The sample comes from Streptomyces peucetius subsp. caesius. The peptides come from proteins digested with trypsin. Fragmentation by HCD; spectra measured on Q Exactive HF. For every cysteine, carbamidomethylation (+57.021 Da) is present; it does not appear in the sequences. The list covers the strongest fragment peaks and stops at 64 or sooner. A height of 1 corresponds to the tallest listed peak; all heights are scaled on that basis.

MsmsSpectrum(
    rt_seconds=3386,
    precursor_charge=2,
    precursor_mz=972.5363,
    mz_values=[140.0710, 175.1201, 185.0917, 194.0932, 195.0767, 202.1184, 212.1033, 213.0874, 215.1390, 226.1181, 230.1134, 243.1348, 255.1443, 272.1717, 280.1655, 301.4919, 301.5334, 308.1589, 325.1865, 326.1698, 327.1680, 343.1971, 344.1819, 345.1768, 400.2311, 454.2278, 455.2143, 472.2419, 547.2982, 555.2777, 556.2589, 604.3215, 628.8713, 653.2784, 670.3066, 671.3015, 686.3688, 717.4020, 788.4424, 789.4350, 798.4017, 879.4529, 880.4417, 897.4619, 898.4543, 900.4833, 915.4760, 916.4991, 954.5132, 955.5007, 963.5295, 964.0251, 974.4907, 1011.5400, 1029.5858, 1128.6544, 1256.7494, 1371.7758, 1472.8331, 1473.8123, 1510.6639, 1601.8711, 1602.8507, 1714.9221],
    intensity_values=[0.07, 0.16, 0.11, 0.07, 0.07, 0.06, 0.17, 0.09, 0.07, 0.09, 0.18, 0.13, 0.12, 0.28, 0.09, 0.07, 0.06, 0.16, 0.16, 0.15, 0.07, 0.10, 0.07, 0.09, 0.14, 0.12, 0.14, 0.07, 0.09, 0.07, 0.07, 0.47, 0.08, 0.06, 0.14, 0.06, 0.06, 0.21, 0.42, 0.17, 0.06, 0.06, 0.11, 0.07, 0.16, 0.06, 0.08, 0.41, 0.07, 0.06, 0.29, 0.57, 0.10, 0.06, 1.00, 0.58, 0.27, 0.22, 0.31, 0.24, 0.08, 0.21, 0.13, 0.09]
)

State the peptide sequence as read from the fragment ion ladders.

From precursor m/z 972.5363 and charge 2+, the neutral mass comes to 1943.058 Da.

y series, C-terminal residue first, counted from water plus a proton (19.018):
y1 175.1201: +156.1023 = R
y2 272.1717: +97.0516 = P
y3 400.2311: +128.0594 = Q
y4 547.2982: +147.0671 = F
y5 604.3215: +57.0233 = G
y6 717.4020: +113.0805 = L/I
y7 788.4424: +71.0404 = A
y8 916.4991: +128.0567 = Q
y9 1029.5858: +113.0867 = L/I
y10 1128.6544: +99.0686 = V
y11 1256.7494: +128.0950 = K
y12 1371.7758: +115.0264 = D
y13 1472.8331: +101.0573 = T
y14 1601.8711: +129.0380 = E
The last y ion falls 342.19 short of MH+, which corresponds to a gap that could be R + W

b series | from N-terminus | start H+ (1.007):
b2 230.1134: +229.1061 = a gap that could be Q + T
b3 343.1971: +113.0837 = L/I
b4 472.2419: +129.0448 = E
b? 915.4760: +443.2341 = an unread stretch

From these steps alone: <229.1061>LETDKVLQALGFQPR. Any L could be I.

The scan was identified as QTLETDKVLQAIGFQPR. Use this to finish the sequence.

229.1061 Da is QT, whose residues add up to 229.106.
Whole peptide: calculated 1943.048 Da, measured 1943.058.

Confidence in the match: almost certain, 99%
Identified fragments: 175.1201 -> y1, 202.1184 -> a2, 212.1033 -> b2-18, 213.0874 -> b2-17, 215.1390 -> internal TL, 226.1181 -> internal QP, 230.1134 -> b2, 243.1348 -> internal LE, 255.1443 -> y2-17, 272.1717 -> y2, 325.1865 -> b3-18, 326.1698 -> b3-17, 327.1680 -> internal TDK-18, 343.1971 -> b3, 344.1819 -> internal TLE, 345.1768 -> internal TDK, 400.2311 -> y3, 454.2278 -> b4-18, 455.2143 -> b4-17, 472.2419 -> b4, 547.2982 -> y4, 555.2777 -> b5-18, 556.2589 -> b5-17, 604.3215 -> y5, 628.8713 -> y11^2, 670.3066 -> b6-18, 717.4020 -> y6, 788.4424 -> y7, 798.4017 -> b7-18, 897.4619 -> b8-18, 898.4543 -> b8-17, 915.4760 -> b8, 916.4991 -> y8, 963.5295 -> parent-18^2, 964.0251 -> parent-17^2, 1011.5400 -> b9-17, 1029.5858 -> y9, 1128.6544 -> y10, 1256.7494 -> y11, 1371.7758 -> y12, 1472.8331 -> y13, 1601.8711 -> y14